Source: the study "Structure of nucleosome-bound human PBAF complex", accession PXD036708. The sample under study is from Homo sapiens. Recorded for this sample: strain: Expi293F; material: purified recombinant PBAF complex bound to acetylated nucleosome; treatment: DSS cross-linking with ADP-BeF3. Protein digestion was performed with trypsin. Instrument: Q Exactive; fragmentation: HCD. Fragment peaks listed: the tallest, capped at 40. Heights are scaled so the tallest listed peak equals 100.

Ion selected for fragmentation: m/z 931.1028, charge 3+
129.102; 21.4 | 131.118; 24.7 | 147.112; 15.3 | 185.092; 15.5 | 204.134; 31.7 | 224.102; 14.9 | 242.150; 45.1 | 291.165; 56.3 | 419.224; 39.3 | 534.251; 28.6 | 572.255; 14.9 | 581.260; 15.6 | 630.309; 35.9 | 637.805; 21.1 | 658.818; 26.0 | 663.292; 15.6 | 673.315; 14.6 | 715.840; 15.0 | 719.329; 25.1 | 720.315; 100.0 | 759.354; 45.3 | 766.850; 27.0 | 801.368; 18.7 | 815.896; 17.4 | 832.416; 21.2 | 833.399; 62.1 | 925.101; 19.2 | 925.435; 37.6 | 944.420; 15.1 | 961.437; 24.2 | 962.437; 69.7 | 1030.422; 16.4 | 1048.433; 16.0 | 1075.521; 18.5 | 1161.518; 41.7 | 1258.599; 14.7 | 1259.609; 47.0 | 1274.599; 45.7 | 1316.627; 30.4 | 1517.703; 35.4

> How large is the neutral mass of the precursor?
2790.287 Da, found by subtracting 1.00728 from the m/z and multiplying the difference by 3.

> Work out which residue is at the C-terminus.
K, that is, lysine.

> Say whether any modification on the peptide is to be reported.
Yes, the following: carbamidomethylation on C8 and deamidation on N22.

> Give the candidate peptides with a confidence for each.
IQSETNQC[Carbamidomethyl]SLISNGPSLELGEN[Deamidated]GASGK
Confidence: near certain, 99%
Could also be: none in contention

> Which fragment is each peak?
- y1-H2O, 129.10
- y1, 147.11
- PS internal, 185.09
- y2, 204.13
- b2, 242.15
- y3, 291.17
- y5, 419.22
- y6, 534.25
- y13^2, 630.31
- y14^2, 658.82
- y7, 663.29
- b6, 673.32
- y15^2, 715.84
- y8, 720.32
- y16^2, 759.35
- b7, 801.37
- y17^2, 815.90
- y9, 833.40
- precursor-H2O^3, 925.10
- precursor-NH3^3, 925.44
- y10-H2O, 944.42
- y10, 962.44
- b9-H2O, 1030.42
- b9, 1048.43
- y11, 1075.52
- b10, 1161.52
- y13, 1259.61
- b11, 1274.60
- y14, 1316.63
- y16, 1517.70

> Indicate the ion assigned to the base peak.
That's y8 at m/z 720.315, in other words the last 8 residues (GENGASGK), charge 1+.

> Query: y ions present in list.
y1, y2, y3, y5, y6, y7, y8, y9, y10, y11, y13, y14, y15, y16 and y17.

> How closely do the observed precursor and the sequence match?
That is an error of -4.0 ppm, since the calculated m/z is 931.1065.

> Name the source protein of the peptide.
AT-rich interactive domain-containing protein 2 (ARID2, Q68CP9), residues 1312 to 1338.